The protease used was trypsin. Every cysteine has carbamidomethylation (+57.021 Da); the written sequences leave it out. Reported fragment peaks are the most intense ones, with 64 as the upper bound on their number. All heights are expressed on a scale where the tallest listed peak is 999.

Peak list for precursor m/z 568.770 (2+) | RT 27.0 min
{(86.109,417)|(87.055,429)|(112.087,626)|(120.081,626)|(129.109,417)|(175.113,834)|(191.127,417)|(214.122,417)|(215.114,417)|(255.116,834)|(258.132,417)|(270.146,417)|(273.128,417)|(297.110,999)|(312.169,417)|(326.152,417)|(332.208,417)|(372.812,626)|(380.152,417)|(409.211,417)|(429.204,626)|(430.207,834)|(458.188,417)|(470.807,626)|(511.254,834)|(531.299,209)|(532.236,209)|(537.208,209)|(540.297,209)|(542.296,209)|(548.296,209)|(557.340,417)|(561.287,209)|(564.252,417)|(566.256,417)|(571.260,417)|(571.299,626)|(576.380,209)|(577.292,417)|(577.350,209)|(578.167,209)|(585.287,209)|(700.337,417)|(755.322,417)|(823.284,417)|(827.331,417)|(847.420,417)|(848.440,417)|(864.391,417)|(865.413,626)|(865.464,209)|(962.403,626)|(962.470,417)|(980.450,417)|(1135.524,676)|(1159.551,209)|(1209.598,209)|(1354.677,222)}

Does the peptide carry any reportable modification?
Negative.

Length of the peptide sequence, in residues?
It contains 9 residues.

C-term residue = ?
R, arginine.

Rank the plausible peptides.
DRGEIEFDR (confident)

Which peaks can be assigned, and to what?
y1 = 175.113; b2-NH3 = 255.116; a4 = 430.207; y8(2+) = 511.254; imm R-NH3 = 112.087; imm F = 120.081; GEIE internal = 429.204; b5 = 571.299; y7 = 865.413; b8 = 962.403; y2-NH3 = 273.128; b4 = 458.188; y4 = 566.256; b6 = 700.337; b7 = 847.420

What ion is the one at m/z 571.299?
The m/z 571.299 peak is b5, meaning the first 5 residues (DRGEI), charge 1+.